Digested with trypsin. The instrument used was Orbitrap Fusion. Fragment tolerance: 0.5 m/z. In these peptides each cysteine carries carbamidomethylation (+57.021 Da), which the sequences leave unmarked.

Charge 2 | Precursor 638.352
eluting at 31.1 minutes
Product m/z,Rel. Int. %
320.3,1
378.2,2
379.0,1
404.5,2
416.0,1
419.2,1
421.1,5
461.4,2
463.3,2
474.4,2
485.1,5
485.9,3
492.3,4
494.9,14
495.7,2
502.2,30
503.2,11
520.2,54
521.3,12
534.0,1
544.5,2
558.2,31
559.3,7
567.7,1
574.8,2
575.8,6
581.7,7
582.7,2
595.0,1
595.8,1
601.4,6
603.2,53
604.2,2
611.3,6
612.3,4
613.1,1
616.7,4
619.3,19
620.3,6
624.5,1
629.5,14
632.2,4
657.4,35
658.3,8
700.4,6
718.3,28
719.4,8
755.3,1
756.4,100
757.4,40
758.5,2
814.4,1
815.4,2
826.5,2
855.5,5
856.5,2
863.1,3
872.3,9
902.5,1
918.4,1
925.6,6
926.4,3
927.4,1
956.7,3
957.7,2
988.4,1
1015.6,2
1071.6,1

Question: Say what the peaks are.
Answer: 558.2 (y6), 657.4 (y7 +V), 756.4 (y8 +V), 855.5 (y9 +V), 956.7 (y10 +T), 421.1 (b4), 520.2 (b5 +V), 619.3 (b6 +V), 718.3 (b7 +V), 502.2 (b5-H2O), 700.4 (b7-H2O), 492.3 (a5), 629.5 (parent-H2O^2), 503.2 (b5-H2O iso1), 521.3 (b5 iso1), 559.3 (y6 iso1), 620.3 (b6 iso1), 658.3 (y7 iso1), 719.4 (b7 iso1), 757.4 (y8 iso1), 856.5 (y9 iso1), 957.7 (y10 iso1)

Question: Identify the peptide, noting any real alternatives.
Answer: GFDTVVVPSLGGK
Confidence: high, 99%

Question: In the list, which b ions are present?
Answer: b4, b5, b6 and b7.